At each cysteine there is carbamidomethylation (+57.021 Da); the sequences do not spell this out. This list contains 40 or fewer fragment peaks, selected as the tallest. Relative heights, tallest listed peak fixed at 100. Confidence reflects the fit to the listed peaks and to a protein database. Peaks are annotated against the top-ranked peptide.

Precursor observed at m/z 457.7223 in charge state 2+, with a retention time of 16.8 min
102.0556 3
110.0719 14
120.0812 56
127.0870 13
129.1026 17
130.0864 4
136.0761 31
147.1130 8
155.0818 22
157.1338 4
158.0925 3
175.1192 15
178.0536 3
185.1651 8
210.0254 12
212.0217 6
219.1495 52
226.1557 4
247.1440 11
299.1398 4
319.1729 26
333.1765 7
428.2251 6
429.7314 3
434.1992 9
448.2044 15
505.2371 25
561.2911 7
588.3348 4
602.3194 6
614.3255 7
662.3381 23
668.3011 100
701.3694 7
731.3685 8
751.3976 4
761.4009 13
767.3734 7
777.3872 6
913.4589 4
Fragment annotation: {"120.0812": "immonium F", "136.0761": "immonium Y", "158.0925": "y1-17", "175.1192": "y1", "219.1495": "a2", "247.1440": "b2", "319.1729": "y3", "434.1992": "y4", "505.2371": "y5", "668.3011": "y6", "767.3734": "y7"}
Call: FVYADGSR - secure
Elemental formula: C41H59N11O13
Calculated monoisotopic mass: 913.4294 Da
Intensity explained: 58%
Bond coverage: 6 of 7
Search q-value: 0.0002
Protein's organism: Acanthamoeba castellanii
Stretches of unproven order: G6-S7

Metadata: This sample is of Acanthamoeba castellanii str. Neff origin. Conditions of this sample: strain: Neff; material: purified mature cyst walls. The protease used was trypsin.